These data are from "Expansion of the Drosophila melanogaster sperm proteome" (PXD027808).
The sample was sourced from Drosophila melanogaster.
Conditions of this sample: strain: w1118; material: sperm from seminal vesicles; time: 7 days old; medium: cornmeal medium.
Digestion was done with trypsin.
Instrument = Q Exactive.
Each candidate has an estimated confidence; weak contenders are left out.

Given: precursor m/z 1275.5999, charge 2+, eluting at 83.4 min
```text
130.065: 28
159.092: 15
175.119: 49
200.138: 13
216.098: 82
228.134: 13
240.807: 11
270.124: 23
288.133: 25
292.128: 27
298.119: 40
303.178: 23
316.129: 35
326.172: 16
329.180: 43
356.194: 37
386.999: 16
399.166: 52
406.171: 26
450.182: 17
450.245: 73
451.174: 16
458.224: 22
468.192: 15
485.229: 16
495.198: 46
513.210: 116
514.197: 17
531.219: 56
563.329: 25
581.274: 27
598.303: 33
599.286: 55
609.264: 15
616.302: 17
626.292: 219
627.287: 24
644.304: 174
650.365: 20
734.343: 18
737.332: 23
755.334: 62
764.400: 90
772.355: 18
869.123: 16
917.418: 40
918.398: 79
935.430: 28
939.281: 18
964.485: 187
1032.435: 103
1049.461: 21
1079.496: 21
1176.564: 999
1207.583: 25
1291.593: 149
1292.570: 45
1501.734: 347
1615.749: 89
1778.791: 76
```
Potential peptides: {"EWTNIQYNPIDPDAENSLFQR": "near certain"}
Calculated monoisotopic mass: 2549.1823 Da
Precursor error: +1.2 ppm
Intensity explained: 82%
Bond coverage: 15 of 20
Observed mass: 2549.185 Da
Peaks accounted for: immonium W = 159.092, y1 = 175.119, internal NI-28 = 200.138, internal TN = 216.098, internal NI = 228.134, a2 = 288.133, internal QY = 292.128, b2-18 = 298.119, y2 = 303.178, b2 = 316.129, internal PID = 326.172, internal TNI = 329.180, internal NIQ = 356.194, b3-18 = 399.166, internal QYN = 406.171, y3 = 450.245, b4-18 = 513.210, b4-17 = 514.197, b4 = 531.219, y4 = 563.329, b5-18 = 626.292, b5 = 644.304, y5 = 650.365, b6-17 = 755.334, y6 = 764.400, b6 = 772.355, b7-18 = 917.418, b7-17 = 918.398, b7 = 935.430, y8 = 964.485, b8-17 = 1032.435, b8 = 1049.461, y10 = 1176.564, y11 = 1291.593, y13 = 1501.734